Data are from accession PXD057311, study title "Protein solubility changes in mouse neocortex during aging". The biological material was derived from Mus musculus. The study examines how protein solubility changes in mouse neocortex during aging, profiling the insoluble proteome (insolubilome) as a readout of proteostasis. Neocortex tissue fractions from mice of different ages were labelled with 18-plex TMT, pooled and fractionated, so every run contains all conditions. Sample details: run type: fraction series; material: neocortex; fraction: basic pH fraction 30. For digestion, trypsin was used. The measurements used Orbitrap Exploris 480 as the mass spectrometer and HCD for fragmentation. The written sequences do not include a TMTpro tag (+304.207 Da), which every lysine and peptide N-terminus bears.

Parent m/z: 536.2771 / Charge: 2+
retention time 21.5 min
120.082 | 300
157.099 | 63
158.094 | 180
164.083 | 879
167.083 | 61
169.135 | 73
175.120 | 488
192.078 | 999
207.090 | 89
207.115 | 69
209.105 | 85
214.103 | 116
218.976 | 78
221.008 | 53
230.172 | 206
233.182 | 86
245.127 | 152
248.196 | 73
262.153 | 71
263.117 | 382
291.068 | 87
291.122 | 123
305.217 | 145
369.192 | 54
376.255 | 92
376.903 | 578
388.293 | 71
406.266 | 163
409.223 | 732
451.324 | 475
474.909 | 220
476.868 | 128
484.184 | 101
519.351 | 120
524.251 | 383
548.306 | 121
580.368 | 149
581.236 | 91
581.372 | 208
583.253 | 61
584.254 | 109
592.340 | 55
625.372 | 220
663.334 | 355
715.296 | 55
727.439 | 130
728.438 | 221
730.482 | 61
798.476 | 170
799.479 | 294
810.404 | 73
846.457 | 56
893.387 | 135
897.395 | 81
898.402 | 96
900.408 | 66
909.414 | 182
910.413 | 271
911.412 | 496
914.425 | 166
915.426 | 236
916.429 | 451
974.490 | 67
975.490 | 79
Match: AGDDFSR [0.98]
PTMs: only the fixed ones; Precursor mass error: +7.4 ppm; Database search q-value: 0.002; From protein: Apoptosis regulator Bcl-2 (Bcl2, P10417); Residues the ladder does not order: G2-D3
Labelled peaks: 409.223 [y(3)]; 175.120 [y(1)]; 524.251 [y(4)]; 663.334 [b(4)]; 120.082 [Imm-F]; 158.094 [y(1)-17]; 245.127 [y(2)-17]; 305.217 [intact tag]; 548.306 [b(3)]; 376.255 [b(1)]; 810.404 [b(5)]; 262.153 [y(2)]